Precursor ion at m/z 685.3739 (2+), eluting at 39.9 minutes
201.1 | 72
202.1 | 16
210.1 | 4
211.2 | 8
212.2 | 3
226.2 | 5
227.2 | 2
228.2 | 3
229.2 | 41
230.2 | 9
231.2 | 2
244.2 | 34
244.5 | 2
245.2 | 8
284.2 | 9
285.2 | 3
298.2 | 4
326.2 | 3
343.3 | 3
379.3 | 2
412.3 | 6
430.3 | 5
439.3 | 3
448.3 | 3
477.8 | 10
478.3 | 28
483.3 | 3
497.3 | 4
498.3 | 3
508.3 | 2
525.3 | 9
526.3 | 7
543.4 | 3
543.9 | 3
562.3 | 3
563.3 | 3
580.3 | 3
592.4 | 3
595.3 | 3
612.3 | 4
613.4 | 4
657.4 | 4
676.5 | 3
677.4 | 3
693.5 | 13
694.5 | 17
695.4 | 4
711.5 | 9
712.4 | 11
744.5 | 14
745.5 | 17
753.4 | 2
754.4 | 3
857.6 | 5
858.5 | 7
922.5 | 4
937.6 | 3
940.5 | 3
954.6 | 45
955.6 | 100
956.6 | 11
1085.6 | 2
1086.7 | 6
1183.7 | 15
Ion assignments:
mz,ion
244.2,y2 +PK
343.3,y3 +V
430.3,y4 +S
543.4,y5 +I
745.5,y7 +SN[Deamidated]
858.5,y8 +L
955.6,y9 +P
478.3,y9++
1086.7,y10 +M
543.9,y10++
1183.7,y11 +P
592.4,y11++
284.2,b3 +SVP
712.4,b7
940.5,b9 +N[Deamidated]I
226.2,y2-H2O
326.2,y3-NH3
412.3,y4-H2O
525.3,y5-H2O
937.6,y9-H2O
694.5,b7-H2O
922.5,b9-H2O
676.5,p-H2O++
695.4,b7-H2O iso1
956.6,y9 iso1
Plausible peptides: {"SVPMPLSN[Deamidated]ISVPK": "very likely, 95%"}
Mods: deamidation on N8; Mass error: +0.7 ppm; Explained intensity: 48%; Backbone bonds with an ion: 10 of 12; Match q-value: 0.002; Observed mass: 1368.733 Da; Order not fixed by the main ion series: S1-V2, P12-K13

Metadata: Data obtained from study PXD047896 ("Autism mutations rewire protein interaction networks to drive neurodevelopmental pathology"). Taxon: Homo sapiens. Experimental condition: method: Orbitrap Fusion Lumos, label-free. Proteins were subjected to digestion with trypsin. MS/MS fragmentation: HCD. MS2 resolution: low (0.5 m/z tolerance).